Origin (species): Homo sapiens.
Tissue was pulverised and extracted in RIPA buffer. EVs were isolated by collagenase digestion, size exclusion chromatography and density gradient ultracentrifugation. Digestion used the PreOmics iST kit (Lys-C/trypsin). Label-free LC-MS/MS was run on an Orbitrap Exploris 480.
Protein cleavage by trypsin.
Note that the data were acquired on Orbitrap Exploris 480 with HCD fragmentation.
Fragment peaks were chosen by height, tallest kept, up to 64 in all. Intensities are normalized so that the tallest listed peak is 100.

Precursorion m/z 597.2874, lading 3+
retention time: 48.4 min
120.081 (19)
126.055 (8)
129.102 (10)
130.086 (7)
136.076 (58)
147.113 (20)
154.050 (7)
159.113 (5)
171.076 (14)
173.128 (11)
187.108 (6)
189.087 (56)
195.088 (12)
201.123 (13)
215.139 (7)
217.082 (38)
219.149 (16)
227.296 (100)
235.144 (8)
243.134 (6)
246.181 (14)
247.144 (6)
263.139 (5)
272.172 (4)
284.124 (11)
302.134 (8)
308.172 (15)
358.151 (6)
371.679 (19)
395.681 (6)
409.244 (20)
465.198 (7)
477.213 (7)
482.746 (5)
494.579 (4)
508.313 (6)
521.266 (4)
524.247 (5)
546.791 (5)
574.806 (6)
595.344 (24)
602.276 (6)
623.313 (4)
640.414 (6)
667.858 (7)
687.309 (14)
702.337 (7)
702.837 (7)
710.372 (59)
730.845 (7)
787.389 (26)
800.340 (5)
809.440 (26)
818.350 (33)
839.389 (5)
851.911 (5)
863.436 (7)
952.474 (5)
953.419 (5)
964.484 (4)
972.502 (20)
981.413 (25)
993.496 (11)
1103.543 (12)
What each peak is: [(129.10, "y1-H2O"), (130.09, "y1-NH3"), (136.08, "immonium Y"), (147.11, "y1"), (159.11, "int. SV-CO"), (187.11, "int. SV"), (189.09, "a2"), (195.09, "int. GH"), (215.14, "int. EL-CO"), (217.08, "b2"), (235.14, "int. YV-CO"), (243.13, "int. EL"), (246.18, "y2"), (263.14, "int. YV"), (284.12, "int. VDS-H2O"), (302.13, "int. VDS"), (308.17, "int. LGH"), (358.15, "int. GHY"), (409.24, "y3"), (465.20, "int. YVDS"), (508.31, "y4"), (524.25, "b5"), (595.34, "y5"), (687.31, "b6"), (702.34, "y11^2"), (702.84, "y11^2 isotope"), (710.37, "y6"), (730.85, "y12^2"), (787.39, "y13^2"), (800.34, "b7-H2O"), (809.44, "y7"), (818.35, "b7"), (851.91, "y14^2"), (953.42, "a8"), (972.50, "y8"), (981.41, "b8"), (1103.54, "y9")]
Possible sequences:
* SELGHYMYVDSVYVK - 99%
Source protein: MAM domain-containing protein 2 (MAMDC2, Q7Z304) | Residues whose order the peaks leave open: none